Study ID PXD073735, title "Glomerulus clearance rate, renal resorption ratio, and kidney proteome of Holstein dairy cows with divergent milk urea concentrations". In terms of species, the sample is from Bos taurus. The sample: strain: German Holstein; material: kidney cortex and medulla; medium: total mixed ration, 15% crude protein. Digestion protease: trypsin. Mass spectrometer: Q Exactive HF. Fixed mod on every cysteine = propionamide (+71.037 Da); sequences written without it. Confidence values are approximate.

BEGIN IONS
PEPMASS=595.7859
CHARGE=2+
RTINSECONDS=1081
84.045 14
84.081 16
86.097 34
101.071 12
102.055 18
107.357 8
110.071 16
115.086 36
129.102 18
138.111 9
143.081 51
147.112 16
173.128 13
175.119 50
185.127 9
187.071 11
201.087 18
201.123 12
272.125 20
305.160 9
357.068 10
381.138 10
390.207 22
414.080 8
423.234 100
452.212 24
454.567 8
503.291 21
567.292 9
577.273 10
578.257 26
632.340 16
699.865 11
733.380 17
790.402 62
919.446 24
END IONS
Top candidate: AAEEGTELSQR
Posterior probability: 0.99
Other contenders: none
Mods: none
Molecular formula: C47H79N15O21
Cleavages seen: 8 of 10
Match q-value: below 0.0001
Protein match: A-kinase anchoring protein 9 (AKAP9, A0A3Q1MK49)
Position in protein: 1956-1966
Protein's organism: Bos taurus
Neutral mass: 1189.557 Da
Order not shown by the fragments: S9-Q10
Assignments: 175.119 = y1 | 390.207 = y3 | 503.291 = y4 | 632.340 = y5 | 733.380 = y6 | 790.402 = y7 | 919.446 = y8 | 143.081 = b2 | 272.125 = b3 | 115.086 = a2 | 173.128 = internal-LS-CO | 187.071 = internal-EG | 201.087 = internal-AE | 201.123 = internal-LS | 84.045 = immonium E-H2O | 86.097 = immonium L/I | 101.071 = immonium Q | 102.055 = immonium E